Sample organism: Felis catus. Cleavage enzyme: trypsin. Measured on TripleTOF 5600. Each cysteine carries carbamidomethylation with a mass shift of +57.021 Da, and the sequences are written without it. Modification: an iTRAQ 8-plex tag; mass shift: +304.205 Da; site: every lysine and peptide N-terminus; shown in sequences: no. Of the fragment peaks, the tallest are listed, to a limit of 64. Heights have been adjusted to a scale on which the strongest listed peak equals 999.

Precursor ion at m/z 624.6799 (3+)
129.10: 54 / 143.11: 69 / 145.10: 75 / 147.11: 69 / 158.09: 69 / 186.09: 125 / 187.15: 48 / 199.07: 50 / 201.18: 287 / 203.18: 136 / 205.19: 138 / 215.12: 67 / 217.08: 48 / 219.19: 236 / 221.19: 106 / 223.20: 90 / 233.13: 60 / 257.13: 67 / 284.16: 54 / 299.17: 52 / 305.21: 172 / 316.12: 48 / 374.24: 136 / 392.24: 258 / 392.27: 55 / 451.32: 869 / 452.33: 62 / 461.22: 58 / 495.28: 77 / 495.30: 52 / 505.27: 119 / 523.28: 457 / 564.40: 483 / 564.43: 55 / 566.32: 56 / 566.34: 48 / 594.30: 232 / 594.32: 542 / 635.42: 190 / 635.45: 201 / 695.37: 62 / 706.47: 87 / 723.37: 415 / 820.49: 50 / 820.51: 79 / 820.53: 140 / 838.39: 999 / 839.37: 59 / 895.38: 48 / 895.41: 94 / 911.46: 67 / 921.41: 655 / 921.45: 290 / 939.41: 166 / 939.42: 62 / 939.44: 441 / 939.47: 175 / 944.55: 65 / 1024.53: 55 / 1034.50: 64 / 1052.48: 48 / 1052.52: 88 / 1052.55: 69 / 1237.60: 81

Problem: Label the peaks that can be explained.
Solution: y1 at 451.32; y2 at 564.40; y3 at 635.45; y4 at 706.47; y5 at 820.53; b1 at 392.24; b2 at 523.28; b3 at 594.32; b4 at 723.37; b5 at 838.39; b6 at 939.44; b7 at 1052.52; b9 at 1237.60; y8-18^2 at 566.34; b2-18 at 505.27; b7-18 at 1034.50; a2 at 495.28; a3 at 566.32; a4 at 695.37; a7 at 1024.53; int NA-28 at 158.09; int NA at 186.09; int DT at 217.08; int NAA at 257.13; int INA at 299.17; tag ion at 305.21

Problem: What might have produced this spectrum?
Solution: {"SMAEDTINAAIK": "99%"}

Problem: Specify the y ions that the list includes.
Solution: y1, y2, y3, y4 and y5.

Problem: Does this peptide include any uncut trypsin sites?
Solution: No missed sites.

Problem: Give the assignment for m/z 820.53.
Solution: The peak at m/z 820.53 is the ion y5, which here means the last 5 residues (NAAIK), charge 1+.

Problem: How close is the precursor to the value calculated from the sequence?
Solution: That is an error of -5.6 ppm, since the calculated m/z is 624.6834.